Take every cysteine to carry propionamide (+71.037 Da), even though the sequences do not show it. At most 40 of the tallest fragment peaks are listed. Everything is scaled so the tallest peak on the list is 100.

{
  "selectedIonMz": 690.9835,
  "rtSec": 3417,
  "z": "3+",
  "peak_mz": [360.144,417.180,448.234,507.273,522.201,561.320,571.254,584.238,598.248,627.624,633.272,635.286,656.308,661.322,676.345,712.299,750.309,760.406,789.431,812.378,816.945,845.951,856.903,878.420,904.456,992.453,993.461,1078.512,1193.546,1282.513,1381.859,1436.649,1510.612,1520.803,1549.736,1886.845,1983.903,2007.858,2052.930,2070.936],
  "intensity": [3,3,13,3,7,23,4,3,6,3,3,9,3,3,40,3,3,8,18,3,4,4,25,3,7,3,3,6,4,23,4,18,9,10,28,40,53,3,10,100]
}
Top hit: SPCYIDKDCDLDIVCR
Probability correct: 0.99
Chemical formula: C86H139N23O30S3
Calculated monoisotopic mass: 2069.9220 Da
Precursor mass error: +3.2 ppm
Backbone bonds with an ion: 12 of 15
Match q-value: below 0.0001
Taxon: Homo sapiens
Residues whose order the peaks leave open: K7-D8, V14-R16
Ion assignments: 448.23: y3, 522.20: b4, 561.32: y4, 584.24: b9^2+, 635.29: b5, 661.32: y10^2+, 676.35: y5, 750.31: b6, 789.43: y6, 856.90: y13^2+, 904.46: y7, 992.45: y15^2+, 1078.51: y8, 1282.51: b10, 1436.65: y11, 1510.61: b12, 1549.74: y12, 1886.85: y14, 1983.90: y15, 2070.94: precursor

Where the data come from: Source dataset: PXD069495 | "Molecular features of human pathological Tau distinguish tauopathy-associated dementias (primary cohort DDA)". Species: Homo sapiens. Recorded for this sample: material: cerebral cortex; clinical group: Alzheimer disease; extract: sarkosyl-insoluble fraction. The protease here was trypsin. These spectra were measured on timsTOF Pro.